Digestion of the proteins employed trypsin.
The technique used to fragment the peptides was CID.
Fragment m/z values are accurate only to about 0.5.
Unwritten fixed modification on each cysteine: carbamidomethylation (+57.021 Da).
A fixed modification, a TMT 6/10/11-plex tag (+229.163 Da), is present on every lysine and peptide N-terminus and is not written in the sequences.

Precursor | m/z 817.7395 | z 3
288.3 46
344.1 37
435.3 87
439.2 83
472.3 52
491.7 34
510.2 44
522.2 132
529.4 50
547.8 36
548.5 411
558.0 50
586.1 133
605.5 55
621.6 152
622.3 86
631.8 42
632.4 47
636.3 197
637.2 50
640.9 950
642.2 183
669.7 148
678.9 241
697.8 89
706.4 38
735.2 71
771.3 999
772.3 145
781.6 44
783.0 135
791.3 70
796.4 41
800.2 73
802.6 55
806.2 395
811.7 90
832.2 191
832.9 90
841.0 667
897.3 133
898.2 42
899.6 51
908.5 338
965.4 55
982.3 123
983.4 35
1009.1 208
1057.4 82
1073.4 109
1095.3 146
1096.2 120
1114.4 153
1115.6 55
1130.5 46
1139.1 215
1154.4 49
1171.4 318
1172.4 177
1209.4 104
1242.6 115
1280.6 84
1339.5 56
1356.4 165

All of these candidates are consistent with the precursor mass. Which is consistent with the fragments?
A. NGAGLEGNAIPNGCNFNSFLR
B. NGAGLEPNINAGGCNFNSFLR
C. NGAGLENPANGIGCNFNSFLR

B, namely NGAGLEPNINAGGCNFNSFLR. b and y ions matched in the spectrum: 15 for A, 26 for B and 17 for C.

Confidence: 99%
Interpreted peaks:
  771.3 b(6)
  640.9 b(11)++
  841.0 y(15)++
  548.5 b(9)++
  908.5 b(16)++
  1171.4 y(10)
  678.9 y(12)++
  1139.1 b(20)++
  1009.1 b(18)++
  636.3 y(5)
  642.2 b(5)
  1172.4 y(10) M+1
  1356.4 y(12)
  1114.4 y(9)
  621.6 y(11)++
  669.7 b(12)++ or y(12)-H2O++
  1095.3 b(9)
  772.3 b(6) M+1
  586.1 y(10)++
  897.3 y(7)
  522.2 y(4)
  982.3 b(8)
  1096.2 b(9) M+1
  1242.6 y(11)
  1073.4 b(19)-H2O++
  1209.4 b(10)
  811.7 parent-H2O+++
  697.8 b(13)++
  435.3 y(3)
  1280.6 b(11)
  1057.4 y(8)
  735.2 y(13)++
  1339.5 y(12)-NH3
  605.5 b(10)++
  472.3 b(3)
  637.2 y(5) M+1
  1154.4 y(10)-NH3
  631.8 b(11)-H2O++
  898.2 y(7) M+1
  344.1 b(1)
  983.4 b(8) M+1